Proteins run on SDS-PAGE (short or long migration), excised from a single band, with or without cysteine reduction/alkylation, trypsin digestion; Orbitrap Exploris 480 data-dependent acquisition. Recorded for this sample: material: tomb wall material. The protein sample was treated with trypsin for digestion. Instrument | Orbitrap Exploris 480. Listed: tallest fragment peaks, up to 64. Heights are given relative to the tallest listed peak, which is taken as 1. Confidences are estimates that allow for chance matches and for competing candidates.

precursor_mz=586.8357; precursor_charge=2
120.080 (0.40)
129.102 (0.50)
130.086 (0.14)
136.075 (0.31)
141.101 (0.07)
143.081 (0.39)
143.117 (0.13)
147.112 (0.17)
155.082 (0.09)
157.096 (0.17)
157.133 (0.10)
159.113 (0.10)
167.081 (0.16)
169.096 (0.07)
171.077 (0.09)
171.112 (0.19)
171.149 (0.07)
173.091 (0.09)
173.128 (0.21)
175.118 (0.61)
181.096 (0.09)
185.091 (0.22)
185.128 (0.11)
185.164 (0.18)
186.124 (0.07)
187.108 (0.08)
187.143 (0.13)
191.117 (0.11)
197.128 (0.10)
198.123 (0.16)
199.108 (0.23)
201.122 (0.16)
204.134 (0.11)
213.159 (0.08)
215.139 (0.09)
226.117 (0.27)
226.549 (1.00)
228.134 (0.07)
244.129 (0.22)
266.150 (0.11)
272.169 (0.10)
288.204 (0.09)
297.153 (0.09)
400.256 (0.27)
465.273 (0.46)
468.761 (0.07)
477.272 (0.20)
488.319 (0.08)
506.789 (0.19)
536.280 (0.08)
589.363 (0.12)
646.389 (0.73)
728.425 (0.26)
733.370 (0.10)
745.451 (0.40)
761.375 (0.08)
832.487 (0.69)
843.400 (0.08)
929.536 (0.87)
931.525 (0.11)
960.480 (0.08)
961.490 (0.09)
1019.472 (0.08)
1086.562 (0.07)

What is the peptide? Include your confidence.
1. AATPSVGTTVIR (confident, 99%)

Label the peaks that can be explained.
ion	m/z
internal-VG-CO	129.102
b2	143.081
internal-AT-H2O	155.082
internal-VG	157.096
internal-SV-CO	159.113
internal-PS-H2O	167.081
internal-SV-H2O	169.096
internal-TP-CO	171.112
internal-AT	173.091
internal-TV-CO	173.128
y1	175.118
internal-TP-H2O	181.096
internal-PS	185.091
internal-VI-CO	185.164
internal-SV	187.108
internal-TP	199.108
internal-TV	201.122
internal-VI	213.159
b3-H2O	226.117
b3	244.129
y2	288.204
y9^2+	465.273
y4	488.319
y10-H2O^2+	506.789
y5	589.363
y6	646.389
y7-NH3	728.425
y7	745.451
y8	832.487
y9	929.536

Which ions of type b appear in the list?
b2 and b3.

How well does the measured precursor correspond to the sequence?
The calculated m/z comes out at 586.8353, for an error of +0.6 ppm.